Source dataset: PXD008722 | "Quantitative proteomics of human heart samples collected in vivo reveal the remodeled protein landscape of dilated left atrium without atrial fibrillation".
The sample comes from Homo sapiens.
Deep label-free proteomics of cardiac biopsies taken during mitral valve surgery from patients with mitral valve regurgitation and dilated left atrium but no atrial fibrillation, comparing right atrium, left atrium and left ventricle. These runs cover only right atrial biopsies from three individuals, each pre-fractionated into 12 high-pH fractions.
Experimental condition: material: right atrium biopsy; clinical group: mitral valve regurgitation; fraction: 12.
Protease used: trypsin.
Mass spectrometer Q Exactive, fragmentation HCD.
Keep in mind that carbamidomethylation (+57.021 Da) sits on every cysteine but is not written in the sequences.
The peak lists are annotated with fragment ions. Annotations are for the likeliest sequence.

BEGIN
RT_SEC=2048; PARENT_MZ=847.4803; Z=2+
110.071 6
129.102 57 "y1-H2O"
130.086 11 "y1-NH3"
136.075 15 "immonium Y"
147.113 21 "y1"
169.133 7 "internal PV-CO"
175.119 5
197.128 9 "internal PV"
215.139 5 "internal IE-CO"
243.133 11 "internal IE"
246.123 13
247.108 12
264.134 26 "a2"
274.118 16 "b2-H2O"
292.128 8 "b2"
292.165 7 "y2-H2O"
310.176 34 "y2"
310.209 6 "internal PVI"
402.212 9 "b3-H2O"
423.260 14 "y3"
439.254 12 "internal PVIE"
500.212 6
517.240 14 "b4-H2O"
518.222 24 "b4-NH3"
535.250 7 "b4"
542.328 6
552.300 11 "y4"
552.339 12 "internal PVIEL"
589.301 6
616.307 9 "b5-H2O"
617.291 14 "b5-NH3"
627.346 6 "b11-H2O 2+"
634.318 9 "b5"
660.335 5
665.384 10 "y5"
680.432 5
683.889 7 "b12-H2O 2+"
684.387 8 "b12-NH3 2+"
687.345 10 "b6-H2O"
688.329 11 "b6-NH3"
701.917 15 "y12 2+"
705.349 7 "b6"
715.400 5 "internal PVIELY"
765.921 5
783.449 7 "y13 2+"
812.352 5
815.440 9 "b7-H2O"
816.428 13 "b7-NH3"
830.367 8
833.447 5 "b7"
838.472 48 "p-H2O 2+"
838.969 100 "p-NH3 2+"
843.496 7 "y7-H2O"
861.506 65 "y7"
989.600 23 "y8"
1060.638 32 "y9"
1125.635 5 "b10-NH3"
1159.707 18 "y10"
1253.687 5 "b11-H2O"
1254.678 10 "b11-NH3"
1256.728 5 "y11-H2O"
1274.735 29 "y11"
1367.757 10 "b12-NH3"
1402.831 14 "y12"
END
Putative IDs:
- QYKDVAKPVIELYK - confident, 99%
Calculated mass: 1692.9451 Da; Taxon: Homo sapiens